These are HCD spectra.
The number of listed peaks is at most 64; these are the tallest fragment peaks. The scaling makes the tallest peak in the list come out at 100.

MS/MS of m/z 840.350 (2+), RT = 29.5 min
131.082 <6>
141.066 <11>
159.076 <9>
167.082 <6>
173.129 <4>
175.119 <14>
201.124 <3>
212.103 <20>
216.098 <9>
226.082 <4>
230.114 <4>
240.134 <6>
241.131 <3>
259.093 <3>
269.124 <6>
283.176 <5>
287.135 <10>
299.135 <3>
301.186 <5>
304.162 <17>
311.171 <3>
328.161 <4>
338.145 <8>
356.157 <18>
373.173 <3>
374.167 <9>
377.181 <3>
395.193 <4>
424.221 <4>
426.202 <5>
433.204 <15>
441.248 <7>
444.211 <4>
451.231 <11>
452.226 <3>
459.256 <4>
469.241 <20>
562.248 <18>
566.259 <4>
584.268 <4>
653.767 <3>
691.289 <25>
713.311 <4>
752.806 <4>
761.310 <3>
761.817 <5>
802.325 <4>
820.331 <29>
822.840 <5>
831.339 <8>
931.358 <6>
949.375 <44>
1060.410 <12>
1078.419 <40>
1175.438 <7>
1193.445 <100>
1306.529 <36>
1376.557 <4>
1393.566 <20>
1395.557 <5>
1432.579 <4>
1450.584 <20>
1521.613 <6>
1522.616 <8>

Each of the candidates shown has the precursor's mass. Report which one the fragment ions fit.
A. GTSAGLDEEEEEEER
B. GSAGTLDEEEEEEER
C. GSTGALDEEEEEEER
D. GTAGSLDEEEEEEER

GTAGSLDEEEEEEER, listed as D. Count the b and y ions that match: 16 for A, 14 for B, 13 for C and 19 for D.

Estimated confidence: very strong
Peak identities:
131.082	a2
141.066	b2-H2O
159.076	b2
173.129	internal SL-CO
175.119	y1
201.124	internal SL
212.103	b3-H2O
216.098	internal AGS
230.114	b3
259.093	internal EE
269.124	b4-H2O
287.135	b4
304.162	y2
356.157	b5-H2O
373.173	internal GSLD
374.167	b5
433.204	y3
469.241	b6-H2O
562.248	y4
584.268	b7-H2O
653.767	y10^2
691.289	y5
713.311	b8-H2O
752.806	y13-NH3^2
761.310	y13^2
761.817	y13^2 isotope
802.325	y6-H2O
820.331	y6
831.339	precursor-H2O^2
931.358	y7-H2O
949.375	y7
1060.410	y8-H2O
1078.419	y8
1175.438	y9-H2O
1193.445	y9
1306.529	y10
1393.566	y11
1432.579	y12-H2O
1450.584	y12
1521.613	y13
1522.616	y13 isotope